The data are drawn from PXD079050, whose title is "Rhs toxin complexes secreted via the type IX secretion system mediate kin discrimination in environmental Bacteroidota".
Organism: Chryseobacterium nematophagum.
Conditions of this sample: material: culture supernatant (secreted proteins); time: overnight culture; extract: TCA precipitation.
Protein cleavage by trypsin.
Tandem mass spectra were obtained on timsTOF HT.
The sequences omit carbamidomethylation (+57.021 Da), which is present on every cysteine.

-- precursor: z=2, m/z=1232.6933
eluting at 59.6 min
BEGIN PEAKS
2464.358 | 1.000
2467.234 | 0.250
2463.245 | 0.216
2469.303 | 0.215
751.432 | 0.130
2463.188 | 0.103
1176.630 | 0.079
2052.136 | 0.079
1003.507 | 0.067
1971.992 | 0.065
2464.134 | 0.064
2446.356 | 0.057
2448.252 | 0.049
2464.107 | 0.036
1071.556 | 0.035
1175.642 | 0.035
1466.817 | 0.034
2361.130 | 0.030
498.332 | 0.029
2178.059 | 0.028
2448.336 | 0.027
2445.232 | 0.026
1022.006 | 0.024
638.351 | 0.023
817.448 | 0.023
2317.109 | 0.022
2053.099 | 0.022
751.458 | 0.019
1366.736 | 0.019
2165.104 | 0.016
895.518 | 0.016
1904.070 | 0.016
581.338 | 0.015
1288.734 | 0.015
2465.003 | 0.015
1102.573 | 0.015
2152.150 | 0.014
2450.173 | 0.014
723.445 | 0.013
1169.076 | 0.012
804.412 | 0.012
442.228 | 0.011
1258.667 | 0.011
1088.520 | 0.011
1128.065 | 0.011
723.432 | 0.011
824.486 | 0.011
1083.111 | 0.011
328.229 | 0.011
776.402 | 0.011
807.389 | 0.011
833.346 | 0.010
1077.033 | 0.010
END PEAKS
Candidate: IGELPAGIPNNLVPYVTQTAAGIR (fairly confident, 90%)
Modifications: none; Mass error: +9.5 ppm; Cleavages seen: 7 of 23; Organism: Chryseobacterium nematophagum; Observed mass: 2463.372 Da
Peak identities:
ion	m/z
b6	581.34
b7	638.35
a8	723.45
b8	751.43
y8	817.45
y21^2+	1083.11
y11	1176.63
y12-17	1258.67
b13	1288.73
y20	2052.14
p	2464.36